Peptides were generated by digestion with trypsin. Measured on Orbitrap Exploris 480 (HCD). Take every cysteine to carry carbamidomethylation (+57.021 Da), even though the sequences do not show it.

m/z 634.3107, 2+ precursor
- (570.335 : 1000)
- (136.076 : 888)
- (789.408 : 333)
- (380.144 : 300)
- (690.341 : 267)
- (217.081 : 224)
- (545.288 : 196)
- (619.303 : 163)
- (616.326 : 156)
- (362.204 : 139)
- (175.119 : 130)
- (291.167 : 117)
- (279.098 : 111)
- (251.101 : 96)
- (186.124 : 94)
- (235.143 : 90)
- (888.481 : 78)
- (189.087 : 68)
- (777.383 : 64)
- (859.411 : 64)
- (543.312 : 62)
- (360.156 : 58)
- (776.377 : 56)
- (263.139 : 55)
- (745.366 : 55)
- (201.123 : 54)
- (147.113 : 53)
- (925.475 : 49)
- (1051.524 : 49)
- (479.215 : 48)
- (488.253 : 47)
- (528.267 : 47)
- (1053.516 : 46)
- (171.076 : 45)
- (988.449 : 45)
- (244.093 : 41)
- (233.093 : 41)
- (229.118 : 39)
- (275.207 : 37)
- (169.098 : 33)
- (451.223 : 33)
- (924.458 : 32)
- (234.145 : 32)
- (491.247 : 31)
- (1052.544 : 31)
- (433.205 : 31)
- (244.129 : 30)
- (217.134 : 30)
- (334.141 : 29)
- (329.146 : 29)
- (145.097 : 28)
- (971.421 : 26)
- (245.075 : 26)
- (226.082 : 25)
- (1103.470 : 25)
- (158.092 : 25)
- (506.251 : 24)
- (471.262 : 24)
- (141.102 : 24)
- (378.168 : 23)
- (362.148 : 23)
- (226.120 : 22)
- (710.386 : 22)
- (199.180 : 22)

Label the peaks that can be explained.
y1 at 147.113, y2 at 234.145, y3 at 291.167, y4 at 362.204, y5 at 491.247, y7 at 619.303, y8 at 690.341, y9 at 789.408, y10 at 888.481, b2 at 217.081, b3 at 380.144, b4 at 479.215, b8 at 777.383, a2 at 189.087, internal YV-28 at 235.143, internal YV at 263.139, internal AGAE at 329.146, internal DYV at 378.168, imm(Y) at 136.076

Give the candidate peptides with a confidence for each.
TDYVVAGAEAGSK (prob. 99%)
Probably mixed in: YDENEAPCIR/2 at m/z 633.77, with y1 at 175.119, b2 at 279.098, y4 at 545.288, y5 at 616.326, y6 at 745.366, y7 at 859.411, y8 at 988.449